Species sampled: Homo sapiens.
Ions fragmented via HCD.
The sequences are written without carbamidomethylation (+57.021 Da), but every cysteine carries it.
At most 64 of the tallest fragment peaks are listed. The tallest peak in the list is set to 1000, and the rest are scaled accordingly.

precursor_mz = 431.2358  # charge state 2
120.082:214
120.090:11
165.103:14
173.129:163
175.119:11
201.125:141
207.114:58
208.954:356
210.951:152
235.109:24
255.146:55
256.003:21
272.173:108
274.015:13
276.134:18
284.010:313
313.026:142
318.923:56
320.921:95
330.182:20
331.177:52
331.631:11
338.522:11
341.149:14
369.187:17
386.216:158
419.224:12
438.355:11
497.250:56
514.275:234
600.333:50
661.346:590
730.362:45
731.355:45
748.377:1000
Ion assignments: [(175.12, "y1 +R"), (272.17, "y2 +P"), (386.22, "y3 +N"), (514.28, "y4 +Q"), (661.35, "y5 +F"), (331.18, "y5^2"), (748.38, "y6 +S"), (201.13, "b2 +IS"), (255.15, "y2-NH3"), (369.19, "y3-NH3"), (497.25, "y4-NH3"), (730.36, "y6-H2O"), (731.36, "y6-NH3"), (330.18, "b3-H2O"), (173.13, "a2"), (207.11, "internal-SF-CO"), (235.11, "internal-SF"), (276.13, "internal-FQ"), (120.08, "imm. F")]
Interpretation: ISFQNPR (99%)
Modified residues: none; Molecular formula: C38H60N12O11; Calculated mass: 860.4505 Da; Precursor error: +7.6 ppm; Share of listed intensity explained: 70%